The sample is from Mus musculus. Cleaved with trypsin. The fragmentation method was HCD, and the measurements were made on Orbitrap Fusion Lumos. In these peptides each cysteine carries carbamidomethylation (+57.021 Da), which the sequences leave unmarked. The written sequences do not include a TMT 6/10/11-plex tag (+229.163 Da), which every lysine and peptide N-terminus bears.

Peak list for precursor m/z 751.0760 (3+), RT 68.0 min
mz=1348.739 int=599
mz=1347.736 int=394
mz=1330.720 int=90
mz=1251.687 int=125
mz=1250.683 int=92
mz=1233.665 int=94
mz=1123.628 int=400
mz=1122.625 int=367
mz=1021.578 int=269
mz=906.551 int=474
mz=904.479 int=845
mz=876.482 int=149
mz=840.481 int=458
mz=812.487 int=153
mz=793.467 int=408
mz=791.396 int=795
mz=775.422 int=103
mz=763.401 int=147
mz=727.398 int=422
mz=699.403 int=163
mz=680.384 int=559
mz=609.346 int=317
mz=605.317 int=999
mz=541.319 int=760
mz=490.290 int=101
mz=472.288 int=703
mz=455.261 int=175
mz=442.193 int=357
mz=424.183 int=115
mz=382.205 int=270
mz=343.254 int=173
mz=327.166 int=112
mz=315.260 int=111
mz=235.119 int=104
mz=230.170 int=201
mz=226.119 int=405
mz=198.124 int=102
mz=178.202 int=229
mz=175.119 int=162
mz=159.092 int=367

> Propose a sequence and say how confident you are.
IM[+15.9949]DWLPQTDLLAHPSIR (99%)

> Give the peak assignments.
immonium W = 159.09, y1 = 175.12, int(PQ-CO) = 198.12, int(PQ) = 226.12, intact tag = 230.17, int(HP) = 235.12, a1 = 315.26, int(PQT) = 327.17, b1 = 343.25, int(PQTD) = 442.19, y4-NH3 = 455.26, y4 = 472.29, b2 = 490.29, b3-CH4SO = 541.32, b3 = 605.32, y5 = 609.35, y6 = 680.38, b4-CH4SO = 727.40, a4 = 763.40, b4 = 791.40, y7 = 793.47, b5-CH4SO = 840.48, a5 = 876.48, b5 = 904.48, y8 = 906.55, y9 = 1021.58, y10 = 1122.63, y10+i = 1123.63, y11-NH3 = 1233.67, y11 = 1250.68, y11+i = 1251.69, y12-NH3 = 1330.72, y12 = 1347.74, y12+i = 1348.74

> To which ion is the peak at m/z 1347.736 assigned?
Ion y12 is the peak at m/z 1347.736: the last 12 residues (PQTDLLAHPSIR), charge 1+.

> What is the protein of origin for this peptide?
UDP-glucuronosyltransferase 3A2 (Ugt3a2, Q8JZZ0), residues 348 to 364.